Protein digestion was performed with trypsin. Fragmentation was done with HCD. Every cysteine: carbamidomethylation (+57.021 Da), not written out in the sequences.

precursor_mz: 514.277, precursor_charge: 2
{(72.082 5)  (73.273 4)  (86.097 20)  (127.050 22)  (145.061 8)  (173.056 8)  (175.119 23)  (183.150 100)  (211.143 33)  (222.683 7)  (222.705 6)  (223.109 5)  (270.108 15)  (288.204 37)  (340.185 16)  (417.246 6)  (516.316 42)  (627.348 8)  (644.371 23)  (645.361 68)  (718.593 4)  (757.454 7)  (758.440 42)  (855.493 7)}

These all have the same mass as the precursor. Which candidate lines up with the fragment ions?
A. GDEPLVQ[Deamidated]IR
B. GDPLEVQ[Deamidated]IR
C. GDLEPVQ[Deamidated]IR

Candidate B, GDPLEVQ[Deamidated]IR.

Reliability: 0.99
Annotation:
72.082  imm. V
86.097  imm. L/I
145.061  a_2
173.056  b_2
175.119  y_1
183.150  internal PL-CO
211.143  internal PL
270.108  b_3
288.204  y_2
340.185  internal PLE
417.246  y_3
516.316  y_4
627.348  y_5-H2O
645.361  y_5
758.440  y_6
855.493  y_7